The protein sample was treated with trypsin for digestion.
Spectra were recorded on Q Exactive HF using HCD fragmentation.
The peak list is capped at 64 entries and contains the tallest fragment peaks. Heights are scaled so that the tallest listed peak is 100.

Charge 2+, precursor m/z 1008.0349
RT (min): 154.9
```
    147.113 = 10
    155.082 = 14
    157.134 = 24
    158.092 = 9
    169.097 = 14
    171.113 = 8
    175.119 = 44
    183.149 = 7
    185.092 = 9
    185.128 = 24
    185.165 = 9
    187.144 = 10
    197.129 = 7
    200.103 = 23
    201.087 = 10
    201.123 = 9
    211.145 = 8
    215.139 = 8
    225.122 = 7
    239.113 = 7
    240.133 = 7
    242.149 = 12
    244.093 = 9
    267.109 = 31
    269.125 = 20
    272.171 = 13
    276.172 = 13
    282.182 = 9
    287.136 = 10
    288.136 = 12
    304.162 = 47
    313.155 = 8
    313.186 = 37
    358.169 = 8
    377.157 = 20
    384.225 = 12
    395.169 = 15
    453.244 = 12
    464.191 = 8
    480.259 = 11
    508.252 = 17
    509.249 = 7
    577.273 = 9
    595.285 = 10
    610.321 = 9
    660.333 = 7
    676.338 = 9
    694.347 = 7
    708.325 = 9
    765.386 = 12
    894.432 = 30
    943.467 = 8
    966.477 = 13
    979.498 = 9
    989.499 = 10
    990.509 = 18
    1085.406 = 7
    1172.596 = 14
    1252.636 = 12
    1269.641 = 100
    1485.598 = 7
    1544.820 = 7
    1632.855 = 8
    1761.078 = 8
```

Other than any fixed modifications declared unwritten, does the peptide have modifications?
No, there is none to report.

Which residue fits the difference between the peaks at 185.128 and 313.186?
gap=128.058; residue=glutamine (Q); residue mass=128.059

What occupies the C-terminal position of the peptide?
Arginine, symbol R.

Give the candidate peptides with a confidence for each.
AIQASFKPPTSNIALGDER (confident, 99%)

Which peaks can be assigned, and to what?
157.134  a2
158.092  y1-NH3
175.119  y1
185.128  b2
242.149  int ALG
287.136  y2-NH3
304.162  y2
313.186  b3
384.225  b4
453.244  b5-H2O
610.321  int PPTSNI
660.333  y6
1172.596  y11
1252.636  y12-NH3
1269.641  y12
1544.820  y14

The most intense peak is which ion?
What appears at m/z 1269.641 is y12, namely the last 12 residues (PPTSNIALGDER), charge 1+.

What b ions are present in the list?
b2, b3 and b4.

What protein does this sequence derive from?
EF-hand domain-containing protein (CHLRE_10g466650v5, A8I1S7), residues 90 to 108.

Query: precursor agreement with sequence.
+3.4 ppm, based on a calculated m/z of 1008.0315.